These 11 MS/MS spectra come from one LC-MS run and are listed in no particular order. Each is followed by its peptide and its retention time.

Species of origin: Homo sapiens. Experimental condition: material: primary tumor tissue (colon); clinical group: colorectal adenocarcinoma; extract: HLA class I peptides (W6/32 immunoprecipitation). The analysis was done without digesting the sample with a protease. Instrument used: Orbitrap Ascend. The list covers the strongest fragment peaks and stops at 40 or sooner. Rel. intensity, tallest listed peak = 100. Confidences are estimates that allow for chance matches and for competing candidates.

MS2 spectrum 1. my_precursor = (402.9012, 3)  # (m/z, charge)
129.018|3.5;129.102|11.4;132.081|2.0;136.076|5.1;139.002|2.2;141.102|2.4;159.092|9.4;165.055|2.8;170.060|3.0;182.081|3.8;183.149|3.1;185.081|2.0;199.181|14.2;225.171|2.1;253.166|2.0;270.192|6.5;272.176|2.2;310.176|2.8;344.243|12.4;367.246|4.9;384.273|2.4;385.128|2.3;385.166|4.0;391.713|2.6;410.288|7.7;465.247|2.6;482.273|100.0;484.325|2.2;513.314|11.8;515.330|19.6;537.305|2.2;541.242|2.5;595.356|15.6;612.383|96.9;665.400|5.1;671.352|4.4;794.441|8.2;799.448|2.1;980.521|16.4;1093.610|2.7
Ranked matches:
- LIWEKNLKY [very high]
Peak annotations: 182.081 [y1]; 310.176 [y2]; 537.305 [y4]; 665.400 [y5]; 794.441 [y6]; 980.521 [y7]; 1093.610 [y8]; 513.314 [b8^2+]; 199.181 [a2]; 136.076 [Y immonium]; 159.092 [W immonium]
Recorded at 73.9 min

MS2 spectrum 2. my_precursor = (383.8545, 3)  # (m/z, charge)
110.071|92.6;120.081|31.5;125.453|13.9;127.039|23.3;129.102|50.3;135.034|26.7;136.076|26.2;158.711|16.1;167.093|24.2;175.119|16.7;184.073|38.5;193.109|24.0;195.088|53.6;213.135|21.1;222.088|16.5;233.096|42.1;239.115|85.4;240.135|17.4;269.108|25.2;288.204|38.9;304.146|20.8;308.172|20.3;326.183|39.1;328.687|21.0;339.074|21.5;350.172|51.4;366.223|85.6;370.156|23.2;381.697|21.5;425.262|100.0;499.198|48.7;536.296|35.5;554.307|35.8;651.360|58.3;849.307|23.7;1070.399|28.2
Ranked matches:
- THMEPEHRL [very high]
Peak annotations: 288.204 [y2]; 425.262 [y3]; 213.135 [y3^2+]; 554.307 [y4]; 651.360 [y5]; 326.183 [y5^2+]; 350.172 [y8^3+]; 239.115 [b2]; 370.156 [b3]; 499.198 [b4]; 536.296 [y4-H2O]; 381.697 [y6-H2O^2+]; 269.108 [internal-HM]; 110.071 [H immonium]
Recorded at 22.7 min

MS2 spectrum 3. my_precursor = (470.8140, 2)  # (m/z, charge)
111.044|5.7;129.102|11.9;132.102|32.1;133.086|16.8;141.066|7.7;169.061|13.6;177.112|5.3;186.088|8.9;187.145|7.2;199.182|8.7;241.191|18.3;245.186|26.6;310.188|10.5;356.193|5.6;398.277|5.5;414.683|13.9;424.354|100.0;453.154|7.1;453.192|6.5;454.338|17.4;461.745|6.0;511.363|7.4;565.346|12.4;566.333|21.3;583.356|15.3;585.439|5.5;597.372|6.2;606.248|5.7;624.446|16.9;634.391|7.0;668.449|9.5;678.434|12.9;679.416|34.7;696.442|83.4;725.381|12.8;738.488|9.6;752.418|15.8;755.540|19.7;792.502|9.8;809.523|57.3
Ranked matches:
- ANGIKVLLI [very high]
Peak annotations: 132.102 [y1]; 245.186 [y2]; 585.439 [y5]; 755.540 [y7]; 186.088 [b2]; 356.193 [b4]; 583.356 [b6]; 696.442 [b7]; 809.523 [b8]; 169.061 [b2-NH3]; 565.346 [b6-H2O]; 566.333 [b6-NH3]; 678.434 [b7-H2O]; 679.416 [b7-NH3]; 792.502 [b8-NH3]; 668.449 [a7]; 398.277 [internal-GIKV]; 454.338 [internal-IKVL]
Recorded at 94.5 min

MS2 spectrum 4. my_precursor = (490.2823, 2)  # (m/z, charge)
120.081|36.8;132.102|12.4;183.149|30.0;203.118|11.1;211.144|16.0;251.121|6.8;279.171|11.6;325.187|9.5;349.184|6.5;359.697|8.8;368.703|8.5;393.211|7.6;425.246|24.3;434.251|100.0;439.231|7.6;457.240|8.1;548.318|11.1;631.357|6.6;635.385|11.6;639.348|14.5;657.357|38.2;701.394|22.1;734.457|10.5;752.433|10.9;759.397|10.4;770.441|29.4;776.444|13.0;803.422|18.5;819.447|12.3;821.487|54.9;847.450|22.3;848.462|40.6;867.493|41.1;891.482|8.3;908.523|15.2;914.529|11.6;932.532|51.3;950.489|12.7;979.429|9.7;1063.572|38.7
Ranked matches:
- ASSVRVTFL [very high]
Peak annotations: 132.102 [y1]; 279.171 [y2]; 635.385 [y5]; 734.457 [y6]; 821.487 [y7]; 908.523 [y8]; 701.394 [b7]; 848.462 [b8]; 120.081 [F immonium]
Probably co-isolated: IPISLHTSL (2+, m/z 490.79): 211.144 [b2]; 457.240 [y4]; 657.357 [y6]; 770.441 [y7]; 867.493 [y8]
Recorded at 79.3 min

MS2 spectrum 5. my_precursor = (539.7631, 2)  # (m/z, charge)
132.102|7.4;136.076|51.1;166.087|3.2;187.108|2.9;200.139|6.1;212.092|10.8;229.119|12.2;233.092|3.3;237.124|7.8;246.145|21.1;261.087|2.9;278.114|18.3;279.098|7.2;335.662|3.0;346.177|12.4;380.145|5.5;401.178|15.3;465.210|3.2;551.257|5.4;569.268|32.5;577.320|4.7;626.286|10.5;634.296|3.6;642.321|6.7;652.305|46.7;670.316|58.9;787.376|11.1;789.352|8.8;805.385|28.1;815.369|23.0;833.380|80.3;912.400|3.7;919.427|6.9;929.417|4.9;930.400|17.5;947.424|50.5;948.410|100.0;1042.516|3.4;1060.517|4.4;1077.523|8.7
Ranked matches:
- ERDPATYNI [very high]
Peak annotations: 132.102 [y1]; 246.145 [y2]; 401.178 [b3]; 569.268 [b5]; 670.316 [b6]; 335.662 [b6^2+]; 833.380 [b7]; 947.424 [b8]; 229.119 [y2-NH3]; 551.257 [b5-H2O]; 652.305 [b6-H2O]; 815.369 [b7-H2O]; 929.417 [b8-H2O]; 930.400 [b8-NH3]; 465.210 [b8-H2O^2+]; 642.321 [a6]; 805.385 [a7]; 919.427 [a8]; 278.114 [internal-YN]; 136.076 [Y immonium]
Recorded at 48.1 min

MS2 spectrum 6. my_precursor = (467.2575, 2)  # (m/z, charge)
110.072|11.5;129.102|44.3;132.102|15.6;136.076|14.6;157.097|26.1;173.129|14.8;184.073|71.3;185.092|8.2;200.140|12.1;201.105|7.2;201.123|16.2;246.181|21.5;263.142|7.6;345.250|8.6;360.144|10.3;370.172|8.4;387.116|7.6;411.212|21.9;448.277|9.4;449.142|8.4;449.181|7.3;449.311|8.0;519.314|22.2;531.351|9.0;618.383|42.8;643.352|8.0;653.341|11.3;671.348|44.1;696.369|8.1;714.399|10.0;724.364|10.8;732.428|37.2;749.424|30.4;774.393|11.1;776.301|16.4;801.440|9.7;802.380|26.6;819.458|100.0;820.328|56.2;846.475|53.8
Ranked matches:
- SPMVAKSTL [very high]
Peak annotations: 132.102 [y1]; 448.277 [y4]; 519.314 [y5]; 618.383 [y6]; 749.424 [y7]; 846.475 [y8]; 185.092 [b2]; 157.097 [a2]
Recorded at 41.2 min

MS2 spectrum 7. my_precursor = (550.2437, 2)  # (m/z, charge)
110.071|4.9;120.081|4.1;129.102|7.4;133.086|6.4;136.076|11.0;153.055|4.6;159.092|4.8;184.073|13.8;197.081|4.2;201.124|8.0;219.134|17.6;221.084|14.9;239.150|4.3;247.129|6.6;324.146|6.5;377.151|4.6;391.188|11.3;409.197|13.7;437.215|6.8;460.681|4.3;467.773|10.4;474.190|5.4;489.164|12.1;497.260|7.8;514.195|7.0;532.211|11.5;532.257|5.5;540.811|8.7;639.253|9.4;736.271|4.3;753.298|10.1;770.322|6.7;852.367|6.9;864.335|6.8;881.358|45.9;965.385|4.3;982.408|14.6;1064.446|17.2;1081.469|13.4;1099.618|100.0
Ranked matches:
- WHDAENQTV [very high]
Peak annotations: 219.134 [y2]; 324.146 [b2]; 639.253 [b5]; 753.298 [b6]; 377.151 [b6^2+]; 881.358 [b7]; 982.408 [b8]; 201.124 [y2-H2O]; 736.271 [b6-NH3]; 864.335 [b7-NH3]; 965.385 [b8-NH3]; 110.071 [H immonium]; 159.092 [W immonium]
Recorded at 34.8 min

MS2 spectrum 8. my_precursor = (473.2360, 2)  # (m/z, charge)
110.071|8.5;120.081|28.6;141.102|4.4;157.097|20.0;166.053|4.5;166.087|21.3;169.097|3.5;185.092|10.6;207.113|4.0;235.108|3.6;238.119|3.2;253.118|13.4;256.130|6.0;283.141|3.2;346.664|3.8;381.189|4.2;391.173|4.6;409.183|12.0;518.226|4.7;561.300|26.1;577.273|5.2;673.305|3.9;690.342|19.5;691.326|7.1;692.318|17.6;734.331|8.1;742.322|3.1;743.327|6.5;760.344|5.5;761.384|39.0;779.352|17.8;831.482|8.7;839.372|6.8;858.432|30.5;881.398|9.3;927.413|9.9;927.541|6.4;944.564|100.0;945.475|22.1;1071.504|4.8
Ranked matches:
- SPAEGSERL [very high]
Peak annotations: 561.300 [y5]; 690.342 [y6]; 761.384 [y7]; 858.432 [y8]; 185.092 [b2]; 256.130 [b3]; 238.119 [b3-H2O]; 157.097 [a2]
Recorded at 27.6 min

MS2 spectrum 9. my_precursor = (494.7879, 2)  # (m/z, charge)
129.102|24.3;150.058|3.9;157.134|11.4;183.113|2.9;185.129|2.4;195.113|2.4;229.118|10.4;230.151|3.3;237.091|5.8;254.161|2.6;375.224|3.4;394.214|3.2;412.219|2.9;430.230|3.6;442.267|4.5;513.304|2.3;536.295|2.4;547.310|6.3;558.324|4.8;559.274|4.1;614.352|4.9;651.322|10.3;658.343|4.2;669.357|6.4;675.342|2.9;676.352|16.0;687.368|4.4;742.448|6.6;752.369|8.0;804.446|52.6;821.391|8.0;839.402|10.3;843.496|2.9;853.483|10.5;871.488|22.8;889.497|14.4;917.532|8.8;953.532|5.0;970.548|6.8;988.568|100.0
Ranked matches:
- ALKEATKEV [very high]
Peak annotations: 375.224 [y3]; 547.310 [y5]; 676.352 [y6]; 804.446 [y7]; 917.532 [y8]; 185.129 [b2]; 442.267 [b4]; 513.304 [b5]; 614.352 [b6]; 742.448 [b7]; 871.488 [b8]; 229.118 [y2-H2O]; 658.343 [y6-H2O]; 394.214 [y7-NH3^2+]; 853.483 [b8-H2O]; 157.134 [a2]; 843.496 [a8]; 988.568 [prec]; 230.151 [internal-TK]; 430.230 [internal-KEAT]
Probably co-isolated: RPPGQDTSM (2+, m/z 494.73): 150.058 [y1]; 237.091 [y2]; 254.161 [b2]; 536.295 [b5]; 651.322 [b6]; 752.369 [b7]; 839.402 [b8]
Recorded at 21.4 min

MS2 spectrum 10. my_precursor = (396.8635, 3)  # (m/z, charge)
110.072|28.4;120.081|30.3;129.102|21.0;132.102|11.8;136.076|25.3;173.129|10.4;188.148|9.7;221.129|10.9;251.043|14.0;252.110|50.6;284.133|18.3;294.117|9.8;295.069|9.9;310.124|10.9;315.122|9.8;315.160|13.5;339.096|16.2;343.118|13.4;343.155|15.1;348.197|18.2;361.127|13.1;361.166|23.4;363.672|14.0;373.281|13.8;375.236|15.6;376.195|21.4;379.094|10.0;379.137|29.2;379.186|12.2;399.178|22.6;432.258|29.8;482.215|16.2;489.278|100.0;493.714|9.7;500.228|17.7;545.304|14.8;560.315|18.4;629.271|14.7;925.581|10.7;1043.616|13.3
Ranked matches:
- NHFTEAGGSRI [very high]
Peak annotations: 132.102 [y1]; 375.236 [y3]; 432.258 [y4]; 489.278 [y5]; 560.315 [y6]; 252.110 [b2]; 399.178 [b3]; 500.228 [b4]; 629.271 [b5]; 482.215 [b4-H2O]; 110.072 [H immonium]; 120.081 [F immonium]
Recorded at 35.9 min

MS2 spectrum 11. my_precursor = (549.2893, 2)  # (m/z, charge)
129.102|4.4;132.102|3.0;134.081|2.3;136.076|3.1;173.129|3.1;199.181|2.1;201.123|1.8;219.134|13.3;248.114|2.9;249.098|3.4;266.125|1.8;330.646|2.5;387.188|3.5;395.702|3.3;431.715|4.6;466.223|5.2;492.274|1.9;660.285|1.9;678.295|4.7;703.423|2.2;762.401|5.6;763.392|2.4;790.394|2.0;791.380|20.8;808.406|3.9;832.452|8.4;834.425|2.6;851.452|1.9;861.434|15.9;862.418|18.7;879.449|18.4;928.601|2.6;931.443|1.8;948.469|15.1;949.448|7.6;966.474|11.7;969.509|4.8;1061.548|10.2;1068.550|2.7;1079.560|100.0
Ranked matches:
- QHERGSLASL [very high]
Peak annotations: 132.102 [y1]; 219.134 [y2]; 832.452 [y8]; 969.509 [y9]; 266.125 [b2]; 808.406 [b7]; 879.449 [b8]; 966.474 [b9]; 201.123 [y2-H2O]; 248.114 [b2-H2O]; 249.098 [b2-NH3]; 678.295 [b6-NH3]; 790.394 [b7-H2O]; 791.380 [b7-NH3]; 395.702 [b7-H2O^2+]; 861.434 [b8-H2O]; 862.418 [b8-NH3]; 431.715 [b8-NH3^2+]; 948.469 [b9-H2O]; 949.448 [b9-NH3]; 851.452 [a8]
Recorded at 38.3 min